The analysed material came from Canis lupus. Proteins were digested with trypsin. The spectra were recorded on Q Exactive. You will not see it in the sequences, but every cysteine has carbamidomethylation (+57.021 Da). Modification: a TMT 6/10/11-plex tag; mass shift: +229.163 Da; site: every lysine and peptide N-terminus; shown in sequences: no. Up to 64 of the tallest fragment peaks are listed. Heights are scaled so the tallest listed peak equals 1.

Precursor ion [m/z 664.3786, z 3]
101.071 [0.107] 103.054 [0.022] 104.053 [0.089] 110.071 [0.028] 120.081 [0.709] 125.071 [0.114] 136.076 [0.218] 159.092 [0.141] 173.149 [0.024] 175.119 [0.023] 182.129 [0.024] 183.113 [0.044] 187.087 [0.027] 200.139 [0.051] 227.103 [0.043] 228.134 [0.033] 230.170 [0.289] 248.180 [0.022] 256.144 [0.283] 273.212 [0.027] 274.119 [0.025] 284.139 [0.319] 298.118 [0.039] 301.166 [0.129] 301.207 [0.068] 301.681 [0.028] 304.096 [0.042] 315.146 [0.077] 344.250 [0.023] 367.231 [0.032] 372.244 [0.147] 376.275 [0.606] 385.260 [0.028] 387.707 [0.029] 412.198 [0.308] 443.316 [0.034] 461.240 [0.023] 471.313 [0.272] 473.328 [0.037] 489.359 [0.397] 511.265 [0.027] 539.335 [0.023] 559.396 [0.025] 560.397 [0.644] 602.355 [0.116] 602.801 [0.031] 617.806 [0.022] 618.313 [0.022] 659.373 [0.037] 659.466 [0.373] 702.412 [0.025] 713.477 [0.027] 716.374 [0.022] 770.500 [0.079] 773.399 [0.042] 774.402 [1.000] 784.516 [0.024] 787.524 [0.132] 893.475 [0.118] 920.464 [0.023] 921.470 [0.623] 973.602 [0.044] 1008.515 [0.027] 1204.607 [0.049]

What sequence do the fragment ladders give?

Converting the precursor at m/z 664.3786 (3+) to neutral mass gives 1990.114 Da.

Reading the y ions from the C-terminus, with water plus a proton (19.018) as the start:
y1 376.275: +357.257 = K(+229.16)
y2 489.359: +113.084 = L/I
y3 560.397: +71.038 = A
y4 659.466: +99.069 = V
y5 787.524: +128.058 = Q
y6 973.602: +186.078 = W
From: last y ion; to: whole peptide (MH+); difference: 1017.52 = a gap of unknown composition

b series (read from the N-terminus; start 1.007, a proton):
b1 301.207: +300.200 = A with the terminal +229.16
b2 372.244: +71.037 = A
b3 471.313: +99.069 = V
b4 602.355: +131.042 = M
b5 659.373: +57.018 = G
b6 774.402: +115.029 = D
b7 921.470: +147.068 = F
b9 1204.607: +283.137 = a gap that could be P + W

Between the cleavages of b 921.470 and y 973.602, by the precursor mass: 97.06 = P

Peptide: AAVMGDFPWQVAIK | calculated mass: 1990.112 Da. Telling L from I takes more than these masses.

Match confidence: very high, 99%
Fragment ions: 376.275 y1; 489.359 y2; 560.397 y3; 659.466 y4; 787.524 y5; 973.602 y6; 301.207 b1; 372.244 b2; 471.313 b3; 602.355 b4; 659.373 b5; 774.402 b6; 921.470 b7; 1204.607 b9; 770.500 y5-NH3; 273.212 a1; 344.250 a2; 443.316 a3; 893.475 a7; 200.139 int. QV-CO; 228.134 int. QV; 256.144 int. PW-CO; 284.139 int. PW; 304.096 int. MGD; 315.146 int. WQ; 412.198 int. PWQ; 511.265 int. PWQV; 101.071 Q immonium; 104.053 M immonium; 120.081 F immonium; 159.092 W immonium; 230.170 whole tag